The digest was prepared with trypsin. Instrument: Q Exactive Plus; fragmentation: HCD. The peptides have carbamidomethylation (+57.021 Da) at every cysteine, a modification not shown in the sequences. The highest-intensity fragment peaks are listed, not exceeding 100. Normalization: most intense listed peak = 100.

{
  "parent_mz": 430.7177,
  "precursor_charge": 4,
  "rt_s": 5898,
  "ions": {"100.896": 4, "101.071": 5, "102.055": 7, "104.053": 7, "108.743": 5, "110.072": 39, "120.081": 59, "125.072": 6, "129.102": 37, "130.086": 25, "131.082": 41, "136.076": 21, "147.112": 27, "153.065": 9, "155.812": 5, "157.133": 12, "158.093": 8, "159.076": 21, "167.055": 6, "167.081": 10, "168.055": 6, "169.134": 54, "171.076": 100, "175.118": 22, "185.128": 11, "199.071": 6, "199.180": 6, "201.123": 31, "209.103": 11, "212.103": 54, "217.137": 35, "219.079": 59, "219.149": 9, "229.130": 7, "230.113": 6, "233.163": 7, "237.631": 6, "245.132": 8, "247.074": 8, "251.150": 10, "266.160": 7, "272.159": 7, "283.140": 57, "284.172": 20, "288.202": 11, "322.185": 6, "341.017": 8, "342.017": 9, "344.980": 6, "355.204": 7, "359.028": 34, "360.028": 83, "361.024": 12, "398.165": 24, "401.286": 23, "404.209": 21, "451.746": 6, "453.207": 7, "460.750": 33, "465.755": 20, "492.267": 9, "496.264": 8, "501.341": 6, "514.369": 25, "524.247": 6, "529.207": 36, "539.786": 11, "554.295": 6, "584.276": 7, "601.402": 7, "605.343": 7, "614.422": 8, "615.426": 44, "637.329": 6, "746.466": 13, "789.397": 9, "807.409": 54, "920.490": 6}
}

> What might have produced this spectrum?
DMPNALSALSDLHAHK 99%

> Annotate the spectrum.
M immonium: 104.053
H immonium: 110.072
y1-H2O: 129.102
y1-NH3: 130.086
y1: 147.112
a2: 219.079
b2: 247.074
y2-H2O: 266.160
ALS internal: 272.159
PNA internal: 283.140
y2: 284.172
LHA internal: 322.185
y3: 355.204
y7^2: 404.209
y8-H2O^2: 451.746
SDLH internal: 453.207
y8^2: 460.750
y4: 492.267
y9^2: 496.264
b5: 529.207
y10^2: 539.786
PNALSA internal: 554.295
y7-H2O: 789.397
y7: 807.409
y8: 920.490

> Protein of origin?
Hemoglobin subunit alpha (HBA1, P69905), residues 76 to 91.

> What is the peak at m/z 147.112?
mz=147.112; ion=y1; description=the last residue (K), charge 1+

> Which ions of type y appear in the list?
y1, y2, y3, y4, y7, y8, y9 and y10.

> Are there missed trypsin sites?
Zero missed sites.